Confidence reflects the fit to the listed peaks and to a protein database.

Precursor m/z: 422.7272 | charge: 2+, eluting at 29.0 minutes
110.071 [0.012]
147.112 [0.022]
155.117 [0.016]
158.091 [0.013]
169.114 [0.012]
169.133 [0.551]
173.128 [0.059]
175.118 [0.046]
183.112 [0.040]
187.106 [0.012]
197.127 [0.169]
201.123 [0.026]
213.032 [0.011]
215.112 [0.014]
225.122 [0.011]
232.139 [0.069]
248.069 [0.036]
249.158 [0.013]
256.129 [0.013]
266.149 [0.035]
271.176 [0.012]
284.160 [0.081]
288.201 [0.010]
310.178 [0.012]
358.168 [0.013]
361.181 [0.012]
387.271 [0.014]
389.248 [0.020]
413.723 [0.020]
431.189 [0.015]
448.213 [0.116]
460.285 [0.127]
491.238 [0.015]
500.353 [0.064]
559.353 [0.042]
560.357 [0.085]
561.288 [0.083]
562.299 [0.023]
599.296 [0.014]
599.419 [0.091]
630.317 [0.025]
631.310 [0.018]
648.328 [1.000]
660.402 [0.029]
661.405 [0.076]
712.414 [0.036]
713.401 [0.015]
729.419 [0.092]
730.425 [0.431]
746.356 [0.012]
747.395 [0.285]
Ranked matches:
* PVSLSEGR (firm, 99%)
PTMs: none
Elemental formula: C35H61N11O13
Monoisotopic mass: 843.4450 Da
Share of listed intensity explained: 64%
Bond coverage: 7 of 7
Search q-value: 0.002
Precursor neutral mass: 843.440 Da
Stretches of unproven order: none
Peak annotations: 648.328 = y6, 169.133 = a2, 747.395 = y7, 197.127 = b2, 448.213 = y4, 284.160 = b3, 232.139 = y2, 173.128 = int SL-CO, 175.118 = y1, 183.112 = int SL-H2O, 266.149 = b3-H2O, 201.123 = int SL, 630.317 = y6-H2O, 413.723 = precursor-H2O(2+), 431.189 = y4-NH3, 215.112 = y2-NH3, 158.091 = y1-NH3, 361.181 = y3, 187.106 = int VS

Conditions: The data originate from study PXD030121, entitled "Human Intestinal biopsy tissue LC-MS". Source organism: Homo sapiens. Recorded for this sample: material: colon biopsy tissue; clinical group: severe ulcerative colitis; treatment: none (no infliximab history). Proteins were digested with trypsin. The mass spectrometer used was Orbitrap Exploris 480, with HCD as the fragmentation method.